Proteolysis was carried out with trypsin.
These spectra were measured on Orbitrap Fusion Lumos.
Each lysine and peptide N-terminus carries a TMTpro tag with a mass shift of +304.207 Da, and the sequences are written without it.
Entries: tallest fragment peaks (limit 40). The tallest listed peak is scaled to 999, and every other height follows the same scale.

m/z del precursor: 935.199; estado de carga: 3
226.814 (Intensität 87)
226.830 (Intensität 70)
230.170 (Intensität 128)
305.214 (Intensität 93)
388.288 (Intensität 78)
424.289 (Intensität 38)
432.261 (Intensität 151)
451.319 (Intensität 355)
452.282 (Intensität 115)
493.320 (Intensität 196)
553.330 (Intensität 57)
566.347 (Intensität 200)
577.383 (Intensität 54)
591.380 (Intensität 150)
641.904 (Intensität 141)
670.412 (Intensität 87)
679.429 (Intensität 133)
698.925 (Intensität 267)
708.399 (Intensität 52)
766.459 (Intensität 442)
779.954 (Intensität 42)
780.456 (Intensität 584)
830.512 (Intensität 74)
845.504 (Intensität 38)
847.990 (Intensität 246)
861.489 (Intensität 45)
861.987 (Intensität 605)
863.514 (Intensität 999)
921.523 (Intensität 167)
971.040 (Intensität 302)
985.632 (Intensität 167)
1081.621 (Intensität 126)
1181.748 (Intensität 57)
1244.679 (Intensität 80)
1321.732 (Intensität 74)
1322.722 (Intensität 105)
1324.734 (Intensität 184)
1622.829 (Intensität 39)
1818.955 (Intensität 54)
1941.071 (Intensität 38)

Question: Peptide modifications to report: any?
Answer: No modifications to list.

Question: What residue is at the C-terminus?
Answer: That is lysine (K).

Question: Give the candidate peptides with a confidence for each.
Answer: FTKPVTGGYYFAPSLDK
Estimated confidence: near certain, 99%
Other possibilities: -

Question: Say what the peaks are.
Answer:
  305.21 cleaved tag
  424.29 a1
  432.26 y5(2+)
  451.32 y1
  452.28 b1
  493.32 b3(2+)
  553.33 b2
  566.35 y2
  591.38 b5(2+)
  641.90 b6(2+)
  670.41 b7(2+)
  679.43 y3
  698.93 b8(2+)
  766.46 y4
  780.46 b9(2+)
  845.50 y5-18
  861.99 b10(2+)
  863.51 y5
  971.04 b12(2+)
  985.63 b3
  1081.62 y7
  1181.75 b5
  1244.68 y8
  1622.83 y12
  1818.96 y14
  1941.07 b12

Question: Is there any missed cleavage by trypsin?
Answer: Missed sites: 0.

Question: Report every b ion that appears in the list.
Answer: b1, b2, b3, b5, b6, b7, b8, b9, b10 and b12.